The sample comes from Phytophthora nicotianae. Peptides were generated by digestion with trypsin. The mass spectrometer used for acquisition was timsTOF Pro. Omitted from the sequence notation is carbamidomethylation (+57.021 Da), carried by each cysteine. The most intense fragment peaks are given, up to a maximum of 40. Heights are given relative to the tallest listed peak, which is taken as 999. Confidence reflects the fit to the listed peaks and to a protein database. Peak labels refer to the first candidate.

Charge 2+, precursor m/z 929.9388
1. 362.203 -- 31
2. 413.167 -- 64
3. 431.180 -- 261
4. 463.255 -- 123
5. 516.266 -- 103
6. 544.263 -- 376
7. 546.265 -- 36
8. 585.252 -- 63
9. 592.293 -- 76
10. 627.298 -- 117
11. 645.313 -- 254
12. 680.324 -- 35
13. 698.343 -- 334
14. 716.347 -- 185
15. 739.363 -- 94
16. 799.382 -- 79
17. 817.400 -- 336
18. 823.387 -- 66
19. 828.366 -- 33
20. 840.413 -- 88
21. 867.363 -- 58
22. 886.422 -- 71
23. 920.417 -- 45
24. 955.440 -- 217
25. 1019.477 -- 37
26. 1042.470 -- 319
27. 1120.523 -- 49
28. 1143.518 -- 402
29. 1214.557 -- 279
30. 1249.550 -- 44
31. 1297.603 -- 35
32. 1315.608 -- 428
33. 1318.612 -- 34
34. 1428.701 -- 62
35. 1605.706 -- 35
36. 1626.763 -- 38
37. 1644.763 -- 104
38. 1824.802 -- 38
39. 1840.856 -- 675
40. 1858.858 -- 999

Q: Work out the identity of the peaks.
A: 362.203 y3 | 463.255 y4 | 592.293 y5 | 739.363 y6 | 840.413 y7 | 955.440 y8 | 1042.470 y9 | 1143.518 y10 | 1214.557 y11 | 1315.608 y12 | 1428.701 y13 | 1644.763 y15 | 431.180 b4 | 544.263 b5 | 645.313 b6 | 716.347 b7 | 817.400 b8 | 823.387 y7-NH3 | 1297.603 y12-H2O | 1626.763 y15-H2O | 413.167 b4-H2O | 627.298 b6-H2O | 698.343 b7-H2O | 799.382 b8-H2O | 886.422 b9-H2O | 1249.550 b12-H2O | 516.266 a5 | 1858.858 precursor

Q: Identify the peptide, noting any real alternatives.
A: DVSEITATSDTFETNTK [99%]